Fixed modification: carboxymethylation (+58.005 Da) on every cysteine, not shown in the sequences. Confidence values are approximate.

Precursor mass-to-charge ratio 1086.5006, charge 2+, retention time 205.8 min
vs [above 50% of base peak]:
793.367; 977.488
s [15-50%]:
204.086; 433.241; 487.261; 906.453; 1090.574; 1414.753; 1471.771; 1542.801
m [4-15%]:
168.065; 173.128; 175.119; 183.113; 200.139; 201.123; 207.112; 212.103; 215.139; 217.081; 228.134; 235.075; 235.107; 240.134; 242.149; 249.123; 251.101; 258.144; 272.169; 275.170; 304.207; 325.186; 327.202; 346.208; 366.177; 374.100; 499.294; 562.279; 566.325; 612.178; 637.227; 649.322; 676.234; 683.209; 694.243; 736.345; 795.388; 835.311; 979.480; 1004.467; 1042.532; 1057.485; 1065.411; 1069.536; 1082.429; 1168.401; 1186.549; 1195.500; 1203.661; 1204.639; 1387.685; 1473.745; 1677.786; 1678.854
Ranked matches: {"SFCSM(ox)AGPNLIAIGSSESAQK": "99%"}
Modifications: oxidation on M5
Molecular formula: C90H146N24O34S2
Error: -0.4 ppm
Explained intensity: 67%
Residues whose order the peaks leave open: S1-F2, C3-M5, P8-N9, Q20-K21
Marked peaks: [(793.367, "y8"), (977.488, "y10"), (906.453, "y9"), (1471.771, "y15"), (1090.574, "y11"), (1414.753, "y14"), (1542.801, "y16"), (433.241, "y4"), (235.107, "b2"), (649.322, "y6"), (1203.661, "y12"), (1082.429, "b10"), (736.345, "y7"), (207.112, "a2"), (242.149, "internal-AIG"), (228.134, "internal-NL"), (258.144, "y2-NH3"), (217.081, "internal-SE"), (200.139, "internal-NL-CO"), (346.208, "y3"), (325.186, "internal-PNL"), (562.279, "y5"), (683.209, "b6-H2O"), (1195.500, "b11"), (235.075, "internal-SM(ox)"), (637.227, "b6-CH4SO"), (1065.411, "b10-NH3"), (212.103, "internal-PN"), (275.170, "y2"), (612.178, "b5-H2O")]

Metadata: The study covers Callithrix jacchus and Mus musculus. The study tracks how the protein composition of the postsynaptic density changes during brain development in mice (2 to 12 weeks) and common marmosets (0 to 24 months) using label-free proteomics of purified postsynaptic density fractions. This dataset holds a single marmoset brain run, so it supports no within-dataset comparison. Sample conditions: health: normal; time: adult; extract: postsynaptic density fraction. Proteins were subjected to digestion with trypsin. Run on Q Exactive HF-X, fragmented with HCD.